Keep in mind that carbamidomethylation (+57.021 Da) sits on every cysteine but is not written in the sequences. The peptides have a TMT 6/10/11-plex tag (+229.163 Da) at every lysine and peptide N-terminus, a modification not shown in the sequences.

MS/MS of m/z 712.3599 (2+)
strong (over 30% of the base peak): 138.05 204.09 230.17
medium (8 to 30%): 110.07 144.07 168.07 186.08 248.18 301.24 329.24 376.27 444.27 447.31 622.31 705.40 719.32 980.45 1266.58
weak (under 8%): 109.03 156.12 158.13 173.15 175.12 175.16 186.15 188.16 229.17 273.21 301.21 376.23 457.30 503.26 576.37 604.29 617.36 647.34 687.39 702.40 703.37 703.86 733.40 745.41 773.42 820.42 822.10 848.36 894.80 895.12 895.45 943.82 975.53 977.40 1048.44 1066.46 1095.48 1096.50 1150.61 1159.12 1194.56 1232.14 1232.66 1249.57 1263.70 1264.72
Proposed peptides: {"VDCN(+0.98)EEAK": 0.99}
PTMs: deamidation on N4; Molecular formula: C53[13C]8H100N12[15N]2O22S; Error: -1.0 ppm; Backbone bonds with an ion: 7 of 7; Source protein: Complement factor H (CFH, Q28085); Measured neutral mass: 1422.705 Da; Residues the ladder does not order: none
Peak annotations:
m/z 230.17: tag ion
m/z 301.24: a1
m/z 329.24: b1
m/z 376.27: y1
m/z 444.27: b2
m/z 447.31: y2
m/z 604.29: b3
m/z 687.39: y4-H2O
m/z 705.40: y4
m/z 719.32: b4
m/z 820.42: y5
m/z 848.36: b5
m/z 977.40: b6
m/z 980.45: y6
m/z 1048.44: b7
m/z 1095.48: y7

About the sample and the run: The sample is from Bos taurus. The sample: material: serum. The protease here was trypsin. Spectrometer: Q Exactive.